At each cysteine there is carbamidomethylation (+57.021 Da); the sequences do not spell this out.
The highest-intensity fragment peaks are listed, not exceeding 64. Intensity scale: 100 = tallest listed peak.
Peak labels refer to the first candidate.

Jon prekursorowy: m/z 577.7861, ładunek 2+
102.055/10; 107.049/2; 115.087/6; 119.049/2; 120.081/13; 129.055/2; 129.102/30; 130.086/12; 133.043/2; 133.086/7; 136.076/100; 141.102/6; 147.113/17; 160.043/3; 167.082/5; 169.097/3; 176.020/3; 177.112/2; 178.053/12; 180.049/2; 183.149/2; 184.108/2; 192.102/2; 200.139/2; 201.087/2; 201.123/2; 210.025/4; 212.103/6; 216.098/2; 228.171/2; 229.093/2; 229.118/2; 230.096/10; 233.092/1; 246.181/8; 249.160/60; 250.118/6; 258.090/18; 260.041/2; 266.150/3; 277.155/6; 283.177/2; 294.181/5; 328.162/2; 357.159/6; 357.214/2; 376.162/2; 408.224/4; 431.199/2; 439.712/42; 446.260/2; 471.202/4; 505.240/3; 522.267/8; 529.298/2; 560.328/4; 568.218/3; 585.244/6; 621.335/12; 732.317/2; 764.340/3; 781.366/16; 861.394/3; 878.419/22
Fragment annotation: 147.113 y1; 294.181 y2; 408.224 y3; 522.267 y4; 621.335 y5; 781.366 y6; 878.419 y7; 439.712 y7^2+; 277.155 b2; 861.394 b7; 129.102 y1-H2O; 130.086 y1-NH3; 505.240 y4-NH3; 764.340 y6-NH3; 431.199 y7-NH3^2+; 249.160 a2; 229.093 int. NN; 230.096 int. PC-CO; 258.090 int. PC; 328.162 int. VNN; 357.159 int. PCV; 376.162 int. NNF; 471.202 int. PCVN; 585.244 int. PCVNN; 732.317 int. PCVNNF; 120.081 F immonium; 133.043 C(cam) immonium; 136.076 Y immonium
Candidate peptides:
  YLPCVNNFK | 0.99
Formula: C53H79N13O14S
Monoisotopic mass: 1153.5590 Da
Precursor mass error: -1.2 ppm
Matched intensity: 77%
Observed mass: 1153.558 Da
Order not shown by the fragments: Y1-L2

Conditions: The material is from Macrostomum lignano. Digestion protease: trypsin. Instrument: Q Exactive (fragmentation by HCD).